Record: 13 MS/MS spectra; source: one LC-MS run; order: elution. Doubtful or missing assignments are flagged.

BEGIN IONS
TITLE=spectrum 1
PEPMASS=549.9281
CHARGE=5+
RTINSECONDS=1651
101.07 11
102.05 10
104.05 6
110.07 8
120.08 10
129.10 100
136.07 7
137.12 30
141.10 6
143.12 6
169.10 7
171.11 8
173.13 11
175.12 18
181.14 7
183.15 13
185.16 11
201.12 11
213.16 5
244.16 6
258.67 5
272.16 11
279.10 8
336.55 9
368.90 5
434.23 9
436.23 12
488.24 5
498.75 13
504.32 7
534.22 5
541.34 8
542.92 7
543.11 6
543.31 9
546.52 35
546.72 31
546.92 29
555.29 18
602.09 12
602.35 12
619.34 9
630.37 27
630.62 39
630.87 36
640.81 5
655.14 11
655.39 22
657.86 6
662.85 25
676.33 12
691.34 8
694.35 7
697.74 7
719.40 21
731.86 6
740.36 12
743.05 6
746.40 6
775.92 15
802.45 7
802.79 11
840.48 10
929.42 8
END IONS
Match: KVLGEKGKNIKIISKIENHEGVRR, 0.90
Calculated monoisotopic mass: 2744.6137 Da
Precursor mass error: -3.5 ppm
Bond coverage: 10 of 23
Neutral mass: 2744.604 Da
Interpreted peaks: 102.05 -> imm(E) | 110.07 -> imm(H) | 175.12 -> y1 | 244.16 -> y4^2 | 434.23 -> y7^2 | 498.75 -> y8^2 | 546.52 -> p-NH3^5 | 546.72 -> p-NH3^5 isotope | 546.92 -> p-NH3^5 2nd isotope | 555.29 -> y9^2 | 619.34 -> y10^2 | 662.85 -> y11^2 | 697.74 -> y18^3 | 719.40 -> y12^2 | 802.45 -> y21^3 | 802.79 -> y21^3 isotope

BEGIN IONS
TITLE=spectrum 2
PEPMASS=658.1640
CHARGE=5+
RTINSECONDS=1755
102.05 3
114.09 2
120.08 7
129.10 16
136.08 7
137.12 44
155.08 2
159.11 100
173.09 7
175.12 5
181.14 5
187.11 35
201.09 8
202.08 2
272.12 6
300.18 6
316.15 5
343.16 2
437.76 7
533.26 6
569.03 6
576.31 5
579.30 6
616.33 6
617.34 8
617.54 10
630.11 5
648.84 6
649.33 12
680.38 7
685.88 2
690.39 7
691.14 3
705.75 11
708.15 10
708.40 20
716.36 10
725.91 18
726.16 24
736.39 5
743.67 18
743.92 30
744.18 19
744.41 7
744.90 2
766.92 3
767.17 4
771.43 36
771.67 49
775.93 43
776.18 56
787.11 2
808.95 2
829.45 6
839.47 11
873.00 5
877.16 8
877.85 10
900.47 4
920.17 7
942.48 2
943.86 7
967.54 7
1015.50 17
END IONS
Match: SVEAAAELSAKDLKEKKEKVEEKASRKER, 0.99
Calculated monoisotopic mass: 3285.7892 Da
Precursor mass error: -1.7 ppm
Bond coverage: 16 of 28
Neutral mass: 3285.784 Da
Interpreted peaks: 102.05 -> imm(E) | 159.11 -> a2 | 175.12 -> y1 | 187.11 -> b2 | 272.12 -> int(EAA) | 316.15 -> b3 | 343.16 -> int(EAAA) | 437.76 -> y7^2 | 616.33 -> y10^2 | 680.38 -> y11^2 | 705.75 -> y17^3 | 736.39 -> y12-NH3^2 | 744.90 -> y12^2 | 808.95 -> y13^2 | 839.47 -> y21^3 | 873.00 -> y14^2 | 877.16 -> y22^3 | 900.47 -> b25^3 | 920.17 -> y23^3 | 943.86 -> y24^3 | 967.54 -> y25^3

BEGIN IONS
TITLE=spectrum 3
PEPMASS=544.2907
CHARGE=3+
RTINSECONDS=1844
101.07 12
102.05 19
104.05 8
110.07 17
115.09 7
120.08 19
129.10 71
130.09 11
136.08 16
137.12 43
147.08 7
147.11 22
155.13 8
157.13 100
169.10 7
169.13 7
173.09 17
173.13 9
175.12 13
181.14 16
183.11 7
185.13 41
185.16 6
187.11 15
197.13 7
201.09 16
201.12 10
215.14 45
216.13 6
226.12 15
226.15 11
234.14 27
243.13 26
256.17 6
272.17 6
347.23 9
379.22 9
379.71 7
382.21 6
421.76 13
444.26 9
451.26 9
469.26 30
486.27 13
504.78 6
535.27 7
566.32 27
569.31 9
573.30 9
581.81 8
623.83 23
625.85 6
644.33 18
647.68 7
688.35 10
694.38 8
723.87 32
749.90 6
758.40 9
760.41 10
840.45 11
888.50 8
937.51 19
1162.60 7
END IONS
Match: ALAEN[Deamidated]SGVKANEVISK, 0.99
Calculated monoisotopic mass: 1629.8574 Da
Precursor mass error: -4.3 ppm
Bond coverage: 9 of 15
Neutral mass: 1629.850 Da
Interpreted peaks: 102.05 -> imm(E) | 129.10 -> y1-H2O | 130.09 -> y1-NH3 | 147.11 -> y1 | 157.13 -> a2 | 185.13 -> b2 | 215.14 -> y4-NH3^2 | 216.13 -> y2-H2O | 234.14 -> y2 | 256.17 -> b3 | 347.23 -> y3 | 566.32 -> y11^2 | 623.83 -> y12^2 | 688.35 -> y13^2 | 723.87 -> y14^2 | 760.41 -> y7 | 888.50 -> y8

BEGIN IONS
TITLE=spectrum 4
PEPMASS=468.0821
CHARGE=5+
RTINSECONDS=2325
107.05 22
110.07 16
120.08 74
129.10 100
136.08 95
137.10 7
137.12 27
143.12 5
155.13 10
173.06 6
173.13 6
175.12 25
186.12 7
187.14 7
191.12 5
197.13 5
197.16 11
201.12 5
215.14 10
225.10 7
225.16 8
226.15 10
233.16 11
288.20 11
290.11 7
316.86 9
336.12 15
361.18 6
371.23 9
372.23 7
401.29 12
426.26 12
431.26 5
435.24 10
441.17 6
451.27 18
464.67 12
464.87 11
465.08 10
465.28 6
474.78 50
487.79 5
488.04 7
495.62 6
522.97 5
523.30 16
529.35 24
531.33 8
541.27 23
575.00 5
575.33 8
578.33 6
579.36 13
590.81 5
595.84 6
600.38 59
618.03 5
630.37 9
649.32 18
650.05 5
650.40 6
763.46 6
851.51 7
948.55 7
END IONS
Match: KLFPKGVFTKELPSGKKYLR, 0.99
Calculated monoisotopic mass: 2335.3780 Da
Precursor mass error: -1.7 ppm
Bond coverage: 11 of 19
Neutral mass: 2335.374 Da
Interpreted peaks: 120.08 -> imm(F) | 136.08 -> imm(Y) | 175.12 -> y1 | 186.12 -> b3-H2O^2 | 225.16 -> b2-NH3 | 226.15 -> int(PK) | 288.20 -> y2 | 316.86 -> y8^3 | 371.23 -> int(KEL) | 372.23 -> b3-NH3 | 426.26 -> y7^2 | 451.27 -> y3 | 464.67 -> p-NH3^5 | 464.87 -> p-NH3^5 isotope | 465.08 -> p-NH3^5 2nd isotope | 465.28 -> p-NH3^5 3rd isotope | 474.78 -> y8^2 | 522.97 -> y13^3 | 531.33 -> y9^2 | 575.00 -> y15^3 | 575.33 -> y15^3 isotope | 579.36 -> y4 | 595.84 -> y10^2 | 650.05 -> y17^3 | 851.51 -> y7 | 948.55 -> y8

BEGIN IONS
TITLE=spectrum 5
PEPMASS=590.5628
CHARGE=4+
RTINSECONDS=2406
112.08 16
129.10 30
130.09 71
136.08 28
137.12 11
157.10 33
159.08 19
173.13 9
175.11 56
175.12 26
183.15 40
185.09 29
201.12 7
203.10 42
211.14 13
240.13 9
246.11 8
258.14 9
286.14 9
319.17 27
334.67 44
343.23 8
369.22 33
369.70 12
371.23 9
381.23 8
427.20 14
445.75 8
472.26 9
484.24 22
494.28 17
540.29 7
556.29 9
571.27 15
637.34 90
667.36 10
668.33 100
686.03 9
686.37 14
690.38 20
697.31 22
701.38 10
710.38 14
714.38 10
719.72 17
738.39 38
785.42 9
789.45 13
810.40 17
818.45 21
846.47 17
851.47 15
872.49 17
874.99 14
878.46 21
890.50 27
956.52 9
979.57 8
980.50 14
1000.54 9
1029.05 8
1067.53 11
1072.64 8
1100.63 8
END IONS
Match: TTTGSYIANRVTDKLTPIHDR, 0.99
Calculated monoisotopic mass: 2358.2292 Da
Precursor mass error: -3.0 ppm
Bond coverage: 12 of 20
Neutral mass: 2358.222 Da
Interpreted peaks: 136.08 -> imm(Y) | 175.11 -> a2 | 175.12 -> y1 | 185.09 -> b2-H2O | 203.10 -> b2 | 246.11 -> int(TGS) | 286.14 -> b3-H2O | 319.17 -> y5^2 | 343.23 -> int(KLT) | 369.70 -> y6^2 | 427.20 -> y3 | 540.29 -> y4 | 637.34 -> y5 | 686.03 -> y18^3 | 686.37 -> y18^3 isotope | 719.72 -> y19^3 | 738.39 -> y6 | 818.45 -> y14^2 | 851.47 -> y7 | 874.99 -> y15^2 | 956.52 -> y16^2 | 979.57 -> y8

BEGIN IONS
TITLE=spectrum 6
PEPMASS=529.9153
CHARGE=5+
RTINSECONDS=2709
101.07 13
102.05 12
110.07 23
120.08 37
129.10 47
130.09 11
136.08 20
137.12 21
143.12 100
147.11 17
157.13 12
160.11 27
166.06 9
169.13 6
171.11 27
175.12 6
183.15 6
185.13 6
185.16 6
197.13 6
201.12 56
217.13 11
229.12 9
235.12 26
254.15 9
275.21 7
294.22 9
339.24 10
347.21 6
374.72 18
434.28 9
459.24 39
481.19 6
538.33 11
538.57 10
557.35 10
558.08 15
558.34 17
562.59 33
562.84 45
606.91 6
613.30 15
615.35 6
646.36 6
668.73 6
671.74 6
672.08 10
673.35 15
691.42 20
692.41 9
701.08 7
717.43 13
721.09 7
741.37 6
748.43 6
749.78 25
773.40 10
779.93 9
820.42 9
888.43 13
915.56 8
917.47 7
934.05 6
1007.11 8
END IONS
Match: AVDIPHMDIEALKKLNKNKKLVK, 0.90
Calculated monoisotopic mass: 2644.5462 Da
Precursor mass error: -2.3 ppm
Bond coverage: 6 of 22
Neutral mass: 2644.540 Da
Interpreted peaks: 102.05 -> imm(E) | 110.07 -> imm(H) | 129.10 -> y1-H2O | 130.09 -> y1-NH3 | 143.12 -> a2 | 147.11 -> y1 | 171.11 -> b2 | 481.19 -> int(PHMD) | 606.91 -> y10^2 | 671.74 -> y17^3 | 672.08 -> y17^3 isotope | 717.43 -> y18^3 | 749.78 -> y19^3 | 1007.11 -> y17^2

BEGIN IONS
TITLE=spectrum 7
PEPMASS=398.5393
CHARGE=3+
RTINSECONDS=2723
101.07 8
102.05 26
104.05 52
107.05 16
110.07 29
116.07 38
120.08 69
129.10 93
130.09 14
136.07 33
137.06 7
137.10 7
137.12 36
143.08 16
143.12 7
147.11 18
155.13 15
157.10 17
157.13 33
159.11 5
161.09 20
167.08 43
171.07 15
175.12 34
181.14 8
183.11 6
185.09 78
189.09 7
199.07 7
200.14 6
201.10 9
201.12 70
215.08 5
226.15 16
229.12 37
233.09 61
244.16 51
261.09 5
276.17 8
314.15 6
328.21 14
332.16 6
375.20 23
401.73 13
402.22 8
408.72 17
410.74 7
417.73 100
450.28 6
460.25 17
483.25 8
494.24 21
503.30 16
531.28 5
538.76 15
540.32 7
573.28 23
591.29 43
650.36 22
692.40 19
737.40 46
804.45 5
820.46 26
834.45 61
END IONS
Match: VEMPSFKMPK, 0.99
Calculated monoisotopic mass: 1192.5984 Da
Precursor mass error: -2.0 ppm
Bond coverage: 8 of 9
Neutral mass: 1192.596 Da
Interpreted peaks: 102.05 -> imm(E) | 104.05 -> imm(M) | 120.08 -> imm(F) | 129.10 -> y1-H2O | 130.09 -> y1-NH3 | 147.11 -> y1 | 157.10 -> int(PS-CO) | 167.08 -> int(PS-H2O) | 185.09 -> int(PS) | 201.12 -> a2 | 226.15 -> y2-H2O | 229.12 -> b2 | 233.09 -> int(EM-CO) | 244.16 -> y2 | 261.09 -> int(EM) | 276.17 -> int(FK) | 332.16 -> a3 | 375.20 -> y3 | 408.72 -> y7-H2O^2 | 417.73 -> y7^2 | 460.25 -> int(PSFK) | 483.25 -> y8^2 | 494.24 -> int(SFKM) | 503.30 -> y4 | 538.76 -> y9-H2O^2 | 591.29 -> int(PSFKM) | 650.36 -> y5 | 737.40 -> y6 | 834.45 -> y7

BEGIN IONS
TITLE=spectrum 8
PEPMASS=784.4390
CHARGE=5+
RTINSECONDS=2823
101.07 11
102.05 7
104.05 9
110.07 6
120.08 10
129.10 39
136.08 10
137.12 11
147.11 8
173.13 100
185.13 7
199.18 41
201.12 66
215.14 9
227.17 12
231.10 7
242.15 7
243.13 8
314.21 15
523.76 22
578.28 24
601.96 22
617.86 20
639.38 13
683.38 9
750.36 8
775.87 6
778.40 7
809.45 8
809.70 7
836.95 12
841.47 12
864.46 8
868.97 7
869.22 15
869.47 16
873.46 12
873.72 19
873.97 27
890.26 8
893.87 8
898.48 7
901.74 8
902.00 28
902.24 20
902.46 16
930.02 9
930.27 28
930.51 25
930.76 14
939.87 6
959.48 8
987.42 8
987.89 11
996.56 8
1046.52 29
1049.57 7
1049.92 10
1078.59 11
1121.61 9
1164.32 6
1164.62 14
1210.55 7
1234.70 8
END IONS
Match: TVIIEQSWGSPKVTKDGVTVAKSIDLKDKYKNIGAK via the M+1 peak, 0.60
Neutral mass: 3917.159 Da (M+1 peak)
Interpreted peaks: 101.07 -> imm(Q) | 102.05 -> imm(E) | 129.10 -> y1-H2O | 136.08 -> imm(Y) | 147.11 -> y1 | 173.13 -> a2 | 201.12 -> b2 | 242.15 -> int(IGA) | 314.21 -> b3 | 639.38 -> y11^2 | 996.56 -> y18^2 | 1078.59 -> y30^3

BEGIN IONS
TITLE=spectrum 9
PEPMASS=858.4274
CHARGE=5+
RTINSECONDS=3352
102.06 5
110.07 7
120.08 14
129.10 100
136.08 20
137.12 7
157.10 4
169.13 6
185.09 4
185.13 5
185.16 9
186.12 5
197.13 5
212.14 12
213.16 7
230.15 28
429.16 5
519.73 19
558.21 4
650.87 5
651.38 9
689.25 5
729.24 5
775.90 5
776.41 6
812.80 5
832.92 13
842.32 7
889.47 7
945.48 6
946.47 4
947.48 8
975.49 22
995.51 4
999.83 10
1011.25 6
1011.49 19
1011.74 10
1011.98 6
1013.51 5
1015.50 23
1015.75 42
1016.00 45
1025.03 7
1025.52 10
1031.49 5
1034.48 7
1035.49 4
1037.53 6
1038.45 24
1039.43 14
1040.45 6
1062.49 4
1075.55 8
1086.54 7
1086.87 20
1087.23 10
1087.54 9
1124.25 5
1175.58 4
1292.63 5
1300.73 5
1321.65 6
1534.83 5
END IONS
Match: TKPSDEEMLFIYGHYKQATVGDINTERPGMLDFTGKAK, 0.90
Calculated monoisotopic mass: 4287.0980 Da
Precursor mass error: +0.6 ppm
Bond coverage: 14 of 37
Neutral mass: 4287.101 Da
Interpreted peaks: 102.06 -> imm(E) | 110.07 -> imm(H) | 120.08 -> imm(F) | 129.10 -> y1-H2O | 136.08 -> imm(Y) | 212.14 -> b2-H2O | 230.15 -> b2 | 429.16 -> int(PSDE) | 558.21 -> int(PSDEE) | 651.38 -> y6 | 689.25 -> int(PSDEEM) | 775.90 -> y14^2 | 776.41 -> y14^2 isotope | 832.92 -> y15^2 | 889.47 -> y16^2 | 945.48 -> y26^3 | 975.49 -> y18^2 | 999.83 -> y27^3 | 1025.03 -> y19^2 | 1025.52 -> y19^2 isotope | 1034.48 -> b17^2 | 1037.53 -> y28^3 | 1075.55 -> y20^2 | 1086.54 -> y29^3 | 1086.87 -> y29^3 isotope | 1124.25 -> y30^3

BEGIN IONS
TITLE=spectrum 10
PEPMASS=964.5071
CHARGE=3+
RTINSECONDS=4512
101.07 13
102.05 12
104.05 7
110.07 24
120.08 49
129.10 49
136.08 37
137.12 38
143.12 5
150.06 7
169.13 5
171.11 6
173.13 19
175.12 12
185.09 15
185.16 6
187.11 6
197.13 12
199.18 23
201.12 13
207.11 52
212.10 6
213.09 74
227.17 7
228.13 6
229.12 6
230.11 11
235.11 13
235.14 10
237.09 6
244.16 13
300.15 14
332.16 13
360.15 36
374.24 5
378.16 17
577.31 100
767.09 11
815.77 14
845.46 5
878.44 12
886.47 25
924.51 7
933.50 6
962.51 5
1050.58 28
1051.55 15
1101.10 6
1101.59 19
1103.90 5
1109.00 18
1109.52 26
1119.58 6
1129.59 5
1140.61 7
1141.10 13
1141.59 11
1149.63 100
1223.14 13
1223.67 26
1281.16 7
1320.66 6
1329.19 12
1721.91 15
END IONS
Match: SFPDFPTPGVVFRDISPVLKDPASFR, 0.90
Calculated monoisotopic mass: 2890.5018 Da
Precursor mass error: -0.8 ppm
Bond coverage: 9 of 25
Neutral mass: 2890.499 Da
Interpreted peaks: 120.08 -> imm(F) | 175.12 -> y1 | 207.11 -> a2 | 235.11 -> b2 | 332.16 -> b3 | 360.15 -> int(FPD) | 577.31 -> y5 | 886.47 -> y24^3 | 933.50 -> y8 | 1050.58 -> y19^2 | 1101.10 -> y20^2 | 1140.61 -> y21-H2O^2 | 1141.10 -> y21-NH3^2 | 1149.63 -> y21^2 | 1223.14 -> y22^2 | 1329.19 -> y24^2

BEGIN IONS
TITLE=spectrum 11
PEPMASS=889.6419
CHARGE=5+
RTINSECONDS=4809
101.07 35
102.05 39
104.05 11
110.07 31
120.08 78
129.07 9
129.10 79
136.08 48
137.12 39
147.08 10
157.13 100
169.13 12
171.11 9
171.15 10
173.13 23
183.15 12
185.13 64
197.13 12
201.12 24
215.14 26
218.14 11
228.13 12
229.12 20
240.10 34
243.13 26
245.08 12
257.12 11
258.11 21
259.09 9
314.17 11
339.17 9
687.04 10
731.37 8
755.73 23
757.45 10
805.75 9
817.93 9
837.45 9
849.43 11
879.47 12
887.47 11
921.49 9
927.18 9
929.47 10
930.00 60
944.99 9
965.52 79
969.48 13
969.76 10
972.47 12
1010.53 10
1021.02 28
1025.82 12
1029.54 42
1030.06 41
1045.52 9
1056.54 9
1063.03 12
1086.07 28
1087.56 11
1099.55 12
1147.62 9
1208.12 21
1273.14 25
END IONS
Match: ALEQQ[Deamidated]VEEMKTQLEELEDELQATEDAKLRLEVNLQAMK, 0.15 or ALEQ[Deamidated]QVEEMKTQLEELEDELQATEDAKLRLEVNLQAMK, 0.15 or ALEQQVEEMKTQ[Deamidated]LEELEDELQATEDAKLRLEVNLQAMK, 0.15 or ALEQQVEEMKTQLEELEDELQATEDAKLRLEVNLQAMK via the M+1 peak, 0.10
Neutral mass: 4443.173 Da
Interpreted peaks under the best match: 101.07 -> imm(Q) | 102.05 -> imm(E) | 104.05 -> imm(M) | 129.10 -> y1-H2O | 157.13 -> a2 | 185.13 -> b2 | 314.17 -> b3 | 757.45 -> y13^2 | 805.75 -> y21^3 | 879.47 -> y15^2 | 921.49 -> y16-NH3^2 | 929.47 -> y24^3 | 930.00 -> y16^2 | 965.52 -> y17^2 | 1021.02 -> y18-NH3^2 | 1029.54 -> y18^2 | 1208.12 -> y21^2

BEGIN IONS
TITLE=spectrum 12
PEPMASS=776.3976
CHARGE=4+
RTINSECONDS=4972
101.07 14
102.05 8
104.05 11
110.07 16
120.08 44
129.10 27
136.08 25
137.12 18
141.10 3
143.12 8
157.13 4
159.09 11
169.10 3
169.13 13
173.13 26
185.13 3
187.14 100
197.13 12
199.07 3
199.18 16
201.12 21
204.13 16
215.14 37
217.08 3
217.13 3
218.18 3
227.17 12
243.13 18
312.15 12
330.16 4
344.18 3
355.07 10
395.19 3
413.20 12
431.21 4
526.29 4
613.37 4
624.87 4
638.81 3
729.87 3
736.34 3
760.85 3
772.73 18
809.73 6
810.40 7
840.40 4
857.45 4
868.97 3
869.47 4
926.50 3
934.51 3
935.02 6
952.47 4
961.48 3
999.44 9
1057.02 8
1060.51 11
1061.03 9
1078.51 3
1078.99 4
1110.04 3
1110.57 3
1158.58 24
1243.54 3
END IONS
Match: TIESILEPVAQQISHLVIMHEEGEVDGK via the M+1 peak, 0.90
Calculated monoisotopic mass: 3100.5751 Da
Bond coverage: 9 of 27
Neutral mass: 3101.561 Da (M+1 peak)
Interpreted peaks: 101.07 -> imm(Q) | 102.05 -> imm(E) | 104.05 -> imm(M) | 110.07 -> imm(H) | 129.10 -> y1-H2O | 173.13 -> int(SI-CO) | 187.14 -> a2 | 197.13 -> b2-H2O | 199.07 -> int(ES-H2O) | 199.18 -> int(IL-CO) | 201.12 -> int(SI) | 204.13 -> y2 | 215.14 -> b2 | 217.08 -> int(ES) | 227.17 -> int(IL) | 243.13 -> int(IE) | 312.15 -> int(IES-H2O) | 330.16 -> int(IES) | 344.18 -> b3 | 413.20 -> b4-H2O | 431.21 -> b4 | 526.29 -> b5-H2O | 772.73 -> y21^3 | 840.40 -> y15^2 | 952.47 -> y17-NH3^2 | 999.44 -> y9 | 1060.51 -> y19^2 | 1110.04 -> y20^2 | 1158.58 -> y21^2

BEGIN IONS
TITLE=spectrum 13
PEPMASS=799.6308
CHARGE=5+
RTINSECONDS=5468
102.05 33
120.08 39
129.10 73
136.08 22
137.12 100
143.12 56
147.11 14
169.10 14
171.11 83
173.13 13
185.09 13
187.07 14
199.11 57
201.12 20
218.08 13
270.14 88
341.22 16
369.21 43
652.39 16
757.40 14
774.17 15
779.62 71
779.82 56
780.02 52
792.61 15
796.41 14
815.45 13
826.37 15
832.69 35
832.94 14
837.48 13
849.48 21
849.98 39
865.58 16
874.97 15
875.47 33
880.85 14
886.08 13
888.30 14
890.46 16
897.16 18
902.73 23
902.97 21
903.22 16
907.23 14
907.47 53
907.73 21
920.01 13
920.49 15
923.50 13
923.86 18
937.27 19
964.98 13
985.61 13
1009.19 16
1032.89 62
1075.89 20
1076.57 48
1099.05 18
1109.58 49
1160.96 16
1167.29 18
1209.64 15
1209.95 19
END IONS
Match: TPAVEGLTEAEEEELRAELTKVEEEIVTLRQVLAAK, 0.60
Neutral mass: 3993.118 Da
Interpreted peaks: 102.05 -> imm(E) | 129.10 -> y1-H2O | 147.11 -> y1 | 171.11 -> a2 | 199.11 -> b2 | 201.12 -> y2-NH3 | 270.14 -> b3 | 341.22 -> a4 | 369.21 -> b4 | 849.48 -> y15^2 | 1009.19 -> y26^3 | 1032.89 -> y27^3 | 1075.89 -> y28^3 | 1109.58 -> y29^3

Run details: In terms of species, the sample is from Homo sapiens. The digest was prepared with trypsin. Fragmentation used: HCD.